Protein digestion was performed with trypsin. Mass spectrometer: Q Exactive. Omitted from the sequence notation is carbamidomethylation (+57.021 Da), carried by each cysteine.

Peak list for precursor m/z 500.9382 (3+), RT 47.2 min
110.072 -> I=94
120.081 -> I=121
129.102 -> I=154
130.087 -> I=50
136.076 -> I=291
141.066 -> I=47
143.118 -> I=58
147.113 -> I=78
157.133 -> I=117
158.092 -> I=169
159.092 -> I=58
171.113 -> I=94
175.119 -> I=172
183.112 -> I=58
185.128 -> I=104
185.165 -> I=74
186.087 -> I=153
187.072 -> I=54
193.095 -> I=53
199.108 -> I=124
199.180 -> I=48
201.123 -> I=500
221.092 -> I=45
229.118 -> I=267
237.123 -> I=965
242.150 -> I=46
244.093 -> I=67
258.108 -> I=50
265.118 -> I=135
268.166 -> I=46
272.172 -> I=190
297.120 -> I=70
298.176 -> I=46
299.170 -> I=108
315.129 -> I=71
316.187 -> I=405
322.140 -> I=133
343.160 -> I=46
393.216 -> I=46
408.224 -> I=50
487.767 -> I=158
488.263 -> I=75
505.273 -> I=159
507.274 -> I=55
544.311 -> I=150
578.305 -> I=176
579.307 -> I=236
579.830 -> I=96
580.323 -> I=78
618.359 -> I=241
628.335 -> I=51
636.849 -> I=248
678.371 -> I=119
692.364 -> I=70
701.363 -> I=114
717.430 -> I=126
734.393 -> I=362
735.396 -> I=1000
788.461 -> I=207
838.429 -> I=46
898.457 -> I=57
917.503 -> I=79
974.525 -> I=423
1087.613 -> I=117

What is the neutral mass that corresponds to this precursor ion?
Neutral mass: 1499.793 Da; formula: (m/z − 1.00728) × 3.

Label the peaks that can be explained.
201.123  a2+
974.525  y9+
229.118  b2+
636.849  y12++
618.359  y5+
788.461  y7+
505.273  y4+
487.767  y9++
129.102  y1-H2O+
544.311  y10++
717.430  y6+
1087.613  y10+
701.363  y13++
299.170  internal NAL
579.830  y11++
917.503  y8+
147.113  y1+
315.129  internal ENA
297.120  internal ENA-H2O
692.364  y13-H2O++
628.335  y12-NH3++
130.087  y1-NH3+
258.108  internal GEA
242.150  internal ALG
343.160  b3+

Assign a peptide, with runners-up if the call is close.
VENALGEAVISRDK (99%)

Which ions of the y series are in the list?
y1, y4, y5, y6, y7, y8, y9, y10, y11, y12 and y13.

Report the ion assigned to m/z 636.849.
m/z 636.849, ion y12++, the last 12 residues (NALGEAVISRDK), charge 2+.